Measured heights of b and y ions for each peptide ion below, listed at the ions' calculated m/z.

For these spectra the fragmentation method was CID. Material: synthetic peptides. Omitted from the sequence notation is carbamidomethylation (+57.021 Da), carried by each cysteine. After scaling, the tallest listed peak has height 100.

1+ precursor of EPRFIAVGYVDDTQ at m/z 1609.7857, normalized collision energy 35
478.1780	1	y4+
530.2722	1	b4+
577.2464	1	y5+
643.3562	1	b5+
714.3933	1	b6+
797.3312	1	y7+
813.4617	1	b7+
870.4832	1	b8+
896.3996	1	y8+
967.4367	1	y9+
1033.5465	1	b9+
1080.5208	1	y10+
1132.6150	1	b10+
1227.5892	1	y11+
1247.6418	18	b11+
1362.6688	25	b12+
1383.6903	16	y12+
1463.7166	7	b13+
1480.7430	100	y13+

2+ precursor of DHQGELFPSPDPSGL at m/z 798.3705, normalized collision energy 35
253.0931	1	b2+
276.1554	1	y3+
373.2082	18	y4+
381.1517	1	b3+
414.1878	1	b7++
438.1732	1	b4+
462.7141	1	b8++
488.2351	1	y5+
506.2302	1	b9++
567.2158	6	b5+
585.2878	23	y6+
612.2700	1	b11++
660.7964	2	b12++
672.3199	7	y7+
680.2998	32	b6+
704.3124	10	b13++
732.8231	12	b14++
740.8570	3	y14++
769.3727	100	y8+
827.3682	95	b7+
916.4411	34	y9+
924.4210	5	b8+
1011.4531	22	b9+
1029.5251	5	y10+
1108.5059	1	b10+
1158.5677	1	y11+
1215.5892	1	y12+
1223.5327	29	b11+
1320.5854	1	b12+
1343.6478	1	y13+
1407.6176	1	b13+
1464.6390	1	b14+

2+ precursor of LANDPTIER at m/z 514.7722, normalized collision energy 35
175.1190	4	y1+
185.1284	17	b2+
299.1714	8	b3+
304.1616	13	y2+
308.1767	7	y5++
365.6901	1	y6++
414.1983	56	b4+
417.2456	4	y3+
422.7116	21	y7++
458.2302	6	y8++
511.2511	1	b5+
518.2933	1	y4+
612.2988	1	b6+
615.3461	100	y5+
725.3828	5	b7+
730.3730	21	y6+
844.4159	54	y7+
854.4254	3	b8+
915.4531	6	y8+

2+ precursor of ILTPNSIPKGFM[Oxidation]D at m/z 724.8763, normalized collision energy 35
227.1754	4	b2+
281.0802	3	y2+
328.2231	13	b3+
355.6625	1	y6++
412.2046	3	y7++
425.2758	1	b4+
428.1486	1	y3+
485.1701	2	y4+
511.3057	1	b10++
539.3188	1	b5+
561.2684	100	y10++
584.8398	1	b11++
611.7922	97	y11++
613.2650	3	y5+
626.3508	4	b6+
658.3575	7	b12++
668.3343	3	y12++
710.3178	60	y6+
739.4349	9	b7+
823.4019	7	y7+
836.4876	1	b8+
910.4339	8	y8+
964.5826	1	b9+
1021.6041	1	b10+
1024.4768	3	y9+
1121.5295	57	y10+
1168.6725	4	b11+
1222.5773	13	y11+
1335.6613	1	y12+

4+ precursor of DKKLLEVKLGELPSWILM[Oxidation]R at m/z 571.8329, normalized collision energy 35
175.1190	3	y1+
200.1356	1	b5+++
218.1228	4	y3++
243.1498	1	b6+++
243.1577	1	b4++
244.1292	2	b2+
274.6649	8	y4++
276.1726	1	b7+++
322.1544	15	y2+
364.2211	1	b6++
367.7045	10	y5++
372.2242	3	b3+
375.5728	1	b10+++
418.5870	3	b11+++
435.2384	93	y3+
456.2816	10	b12+++
459.7469	36	y7++
477.8028	5	b8++
485.3082	2	b4+
486.9427	2	y12+++
488.6326	31	b13+++
516.2889	3	y8++
517.6432	26	b14+++
534.3448	6	b9++
548.3225	51	y4+
562.9797	39	y14+++
579.6697	22	b15+++
580.8102	2	y9++
598.3923	3	b5+
600.6744	1	y15+++
609.3210	1	y10++
617.3644	44	b16+++
627.3768	15	b11++
638.3691	1	y16+++
655.0591	17	b17+++
683.9188	100	b12++
704.0709	8	b18+++
723.7658	2	y18+++
727.4349	10	b6+
732.4453	7	b13++
734.4018	14	y5+
775.9612	26	b14++
779.4447	1	y13++
821.4338	7	y6+
826.5033	5	b7+
843.9660	1	y14++
869.0009	78	b15++
900.5081	4	y15++
918.4866	2	y7+
925.5429	14	b16++
954.5983	1	b8+
1031.5707	1	y8+
1366.8304	1	b12+

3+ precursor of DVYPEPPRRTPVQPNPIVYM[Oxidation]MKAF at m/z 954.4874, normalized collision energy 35
365.2183	3	y3+
378.1660	2	b3+
453.2166	1	y7++
475.2187	1	b4+
496.2588	2	y4+
558.2850	1	y9++
604.2613	2	b5+
606.3120	1	b10++
615.3065	2	y10++
643.2942	4	y5+
663.8329	2	y11++
701.3141	1	b6+
704.3726	1	b12++
727.8622	3	y12++
768.4019	6	b13++
777.3964	1	y13++
798.3668	1	b7+
806.3575	6	y6+
816.9283	2	b14++
873.9497	20	b15++
876.4466	3	y15++
905.4260	9	y7+
922.4761	10	b16++
979.0181	36	b17++
1018.5100	1	y8+
1028.5524	100	b18++
1032.5477	1	y17++
1110.0840	54	b19++
1110.5691	54	b9+
1115.5627	3	y9+
1129.6005	20	y19++
1183.6017	64	b20++
1194.1218	1	y20++
1211.6167	2	b10+
1229.6057	1	y10+
1242.6482	11	y21++
1249.1219	93	b21++
1308.6696	1	b11+
1313.1694	8	b22++
1324.1798	2	y22++
1326.6584	1	y11+
1348.6880	1	b23++
1373.7140	1	y23++
1407.7379	1	b12+
1454.7170	1	y12+
1535.7965	1	b13+
1553.7855	1	y13+
1650.8383	1	y14+
1751.8859	1	y15+
1843.9449	1	b16+

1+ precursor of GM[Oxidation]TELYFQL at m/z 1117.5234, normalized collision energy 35
407.2289	3	y3+
435.1544	3	b4+
548.2385	7	b5+
570.2922	12	y4+
683.3763	17	y5+
711.3018	40	b6+
812.4189	6	y6+
858.3702	76	b7+
913.4666	7	y7+
986.4288	100	b8+
1060.5020	1	y8+

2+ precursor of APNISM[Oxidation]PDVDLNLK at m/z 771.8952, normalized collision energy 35
260.1969	1	y2+
283.1401	3	b3+
374.2398	3	y3+
396.2242	12	b4+
457.2531	1	y8++
483.2562	6	b5+
487.3239	15	y4+
530.7708	1	y9++
574.2868	2	y10++
602.3508	12	y5+
630.2916	33	b6+
687.8503	6	y12++
701.4192	10	y6+
727.3444	2	b7+
736.3767	23	y13++
816.4462	2	y7+
842.3713	5	b8+
913.4989	100	y8+
941.4397	5	b9+
1056.4667	13	b10+
1060.5343	20	y9+
1147.5664	59	y10+
1169.5507	3	b11+
1260.6504	8	y11+
1283.5936	2	b12+
1374.6934	4	y12+
1396.6777	4	b13+
1471.7461	1	y13+

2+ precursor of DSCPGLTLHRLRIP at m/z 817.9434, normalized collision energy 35
229.1547	1	y2+
363.0969	1	b3+
385.2558	1	y3+
452.7956	1	y7++
460.1497	1	b4+
491.2266	1	b9++
498.3398	1	y4+
503.3195	1	y8++
517.1711	1	b5+
559.8615	1	y9++
569.2771	1	b10++
588.3722	1	y10++
625.8192	1	b11++
630.2552	1	b6+
636.8986	6	y11++
654.4410	2	y5+
703.8697	9	b12++
716.9139	2	y12++
731.3029	1	b7+
760.4117	100	b13++
760.4299	100	y13++
791.4999	1	y6+
844.3869	1	b8+
904.5839	1	y7+
981.4459	1	b9+
1005.6316	1	y8+
1118.7157	1	y9+
1137.5470	1	b10+
1175.7372	1	y10+
1250.6310	1	b11+
1272.7899	1	y11+
1406.7322	1	b12+
1432.8206	1	y12+
1519.8162	1	b13+
1519.8525	1	y13+

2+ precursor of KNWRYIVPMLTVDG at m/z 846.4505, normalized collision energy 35
243.1452	1	b2+
290.1347	1	y3+
391.1823	1	y4+
429.2245	1	b3+
504.2664	2	y5+
529.3007	2	b8++
585.3256	5	b4+
594.8210	5	b9++
632.3419	5	y11++
635.3069	2	y6+
651.3630	12	b10++
701.8868	33	b11++
725.3816	2	y12++
732.3597	61	y7+
748.3889	2	b5+
751.4210	58	b12++
782.4030	4	y13++
808.9345	100	b13++
831.4280	9	y8+
861.4730	12	b6+
944.5121	3	y9+
960.5414	96	b7+
1057.5941	2	b8+
1107.5754	1	y10+
1188.6346	5	b9+
1263.6765	1	y11+
1301.7188	7	b10+
1402.7664	1	b11+
1449.7559	2	y12+
1501.8348	1	b12+
1563.7988	4	y13+

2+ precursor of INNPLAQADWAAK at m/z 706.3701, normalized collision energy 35
218.1499	3	y2+
228.1343	12	b2+
289.1870	6	y3+
331.1689	1	y6++
342.1772	14	b3+
395.1981	1	y7++
439.2299	3	b4+
475.2664	15	y4+
487.2587	2	y9++
535.7851	24	y10++
552.3140	7	b5+
590.2933	16	y5+
592.8066	45	y11++
623.3511	15	b6+
649.8280	7	y12++
661.3304	33	y6+
751.4097	11	b7+
789.3890	42	y7+
822.4468	7	b8+
860.4261	48	y8+
937.4738	9	b9+
973.5101	9	y9+
1070.5629	100	y10+
1123.5531	6	b10+
1184.6058	25	y11+
1194.5902	6	b11+
1265.6273	8	b12+
1298.6488	1	y12+